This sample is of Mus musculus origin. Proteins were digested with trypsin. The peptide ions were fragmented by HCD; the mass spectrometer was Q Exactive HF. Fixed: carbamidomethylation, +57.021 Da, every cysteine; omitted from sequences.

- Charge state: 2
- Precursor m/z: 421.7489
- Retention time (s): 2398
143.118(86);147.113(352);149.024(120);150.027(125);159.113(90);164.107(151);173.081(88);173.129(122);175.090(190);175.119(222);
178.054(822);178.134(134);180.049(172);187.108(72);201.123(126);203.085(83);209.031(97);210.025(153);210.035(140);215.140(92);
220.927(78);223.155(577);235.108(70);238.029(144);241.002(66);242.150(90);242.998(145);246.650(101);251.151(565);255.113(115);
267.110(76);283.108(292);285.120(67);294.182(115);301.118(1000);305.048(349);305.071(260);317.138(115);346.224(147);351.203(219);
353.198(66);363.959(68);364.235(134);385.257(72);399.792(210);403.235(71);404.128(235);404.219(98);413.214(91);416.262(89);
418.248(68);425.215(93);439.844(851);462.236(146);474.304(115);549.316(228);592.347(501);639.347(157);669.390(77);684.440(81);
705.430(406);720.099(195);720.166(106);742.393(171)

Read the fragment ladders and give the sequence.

The uncharged mass of the precursor at m/z 421.7489 (2+) is 841.483 Da.

In the y series, reading runs from the C-terminus and begins at water plus a proton (19.018):
y1 147.113: +128.095 = K
y2 294.182: +147.069 = F
y3 351.203: +57.021 = G
y5 592.347: +241.144 = maybe L/I + Q; order not shown
y6 705.430: +113.083 = L/I
MH+ minus the last y ion: 137.06 = H

Reading from the N-terminal end, the b series starts at a proton (1.007):
b2 251.151: +250.144 = maybe H + L/I; order not shown
b3 364.235: +113.084 = L/I
b5 549.316: +185.081 = maybe A + N, or G + Q; order not shown
From the final b ion to the whole peptide (MH+ minus water): 275.16 = maybe F + K; order not shown

b 364.235 plus y 351.203 differs from the neutral mass plus two protons by 128.06 = Q

Calculated mass 841.481 Da; matched peptide HLLQGFK. The steps do not tell L from I, so the letters chosen there are not shown by the ladders.

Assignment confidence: high
What each peak is: 147.113 [y1]; 294.182 [y2]; 351.203 [y3]; 592.347 [y5]; 705.430 [y6]; 251.151 [b2]; 364.235 [b3]; 246.650 [b4^2]; 549.316 [b5]; 462.236 [y4-NH3]; 346.224 [b3-H2O]; 223.155 [a2]